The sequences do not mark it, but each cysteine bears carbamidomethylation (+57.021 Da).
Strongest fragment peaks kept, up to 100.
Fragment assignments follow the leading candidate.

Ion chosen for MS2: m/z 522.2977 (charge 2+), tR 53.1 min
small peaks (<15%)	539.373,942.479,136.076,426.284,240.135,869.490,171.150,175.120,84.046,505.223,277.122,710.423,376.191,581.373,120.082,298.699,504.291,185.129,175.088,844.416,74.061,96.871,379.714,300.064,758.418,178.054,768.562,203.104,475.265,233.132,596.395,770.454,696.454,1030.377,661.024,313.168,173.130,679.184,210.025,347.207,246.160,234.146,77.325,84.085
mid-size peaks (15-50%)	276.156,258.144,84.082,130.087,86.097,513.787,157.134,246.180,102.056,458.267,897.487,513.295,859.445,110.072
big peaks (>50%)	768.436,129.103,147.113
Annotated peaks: 147.113 [y1], 276.156 [y2], 505.223 [y5], 426.284 [b4], 539.373 [b5], 596.395 [b6], 298.699 [b6²⁺], 768.436 [b8], 897.487 [b9], 129.103 [y1-H2O], 130.087 [y1-NH3], 258.144 [y2-H2O], 869.490 [y9-H2O], 513.295 [precursor-H2O²⁺], 513.787 [precursor-NH3²⁺], 84.046 [imm E-H2O], 84.082 [imm K-NH3], 86.097 [imm L/I], 102.056 [imm E]
Shortlist: {"RAVVLGGDEK": 0.98}
Mods: none
Chemical formula: C44H78N14O15
Error: +3.6 ppm
Share of listed intensity explained: 63%
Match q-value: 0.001
Protein match: Ribosome biogenesis protein BMS1 (BMS1, Q08965)
Residues: 1098-1107
Species: Saccharomyces cerevisiae
Measured neutral mass: 1042.581 Da
Order taken from the database: R1-V4, G7-D8

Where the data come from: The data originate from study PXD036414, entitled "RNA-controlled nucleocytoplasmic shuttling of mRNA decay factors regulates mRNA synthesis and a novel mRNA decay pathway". The sample analysed here came from Saccharomyces cerevisiae. The protease used was trypsin. MS instrument: Q Exactive | fragmentation: HCD.